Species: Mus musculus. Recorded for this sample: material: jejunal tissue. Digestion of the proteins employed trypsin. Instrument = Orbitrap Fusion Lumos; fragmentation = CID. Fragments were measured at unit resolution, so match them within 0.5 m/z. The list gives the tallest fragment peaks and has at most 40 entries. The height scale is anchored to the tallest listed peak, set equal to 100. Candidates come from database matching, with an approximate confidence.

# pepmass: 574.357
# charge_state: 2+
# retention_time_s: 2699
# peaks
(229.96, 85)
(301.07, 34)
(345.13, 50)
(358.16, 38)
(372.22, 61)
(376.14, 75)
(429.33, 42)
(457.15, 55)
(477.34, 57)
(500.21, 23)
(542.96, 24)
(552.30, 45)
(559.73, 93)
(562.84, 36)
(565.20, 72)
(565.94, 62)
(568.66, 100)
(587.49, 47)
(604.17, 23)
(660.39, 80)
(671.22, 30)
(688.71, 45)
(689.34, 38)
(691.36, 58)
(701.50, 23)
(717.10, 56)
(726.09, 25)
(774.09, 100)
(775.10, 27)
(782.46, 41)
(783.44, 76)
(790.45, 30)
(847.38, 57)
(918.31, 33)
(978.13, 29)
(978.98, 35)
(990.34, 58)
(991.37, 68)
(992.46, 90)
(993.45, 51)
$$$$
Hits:
1) [TMT6plex]-AGVDVTK[TMT6plex]: 95%
Modified residues: a TMT 6/10/11-plex tag on the N-terminus and a TMT 6/10/11-plex tag on K7 | Chemical formula: C45[13C]8H92N10[15N]2O15 | Theoretical neutral mass: 1146.7014 Da | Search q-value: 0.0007 | From protein: Succinate dehydrogenase [ubiquinone] flavoprotein subunit, mitochondrial (Sdha, Q8K2B3) | Protein positions: 391-397 | Taxon: Mus musculus | Neutral mass: 1146.699 Da | Residues the ladder does not order: D4-V5
Peak annotations:
376.14,y(1)+
565.20,prec-H2O++
691.36,y(4)+
847.38,y(6)+
477.34,y(2)+
457.15,b(3)+
429.33,a(3)+
358.16,b(2)+
301.07,b(1)+
671.22,b(5)+
790.45,y(5)+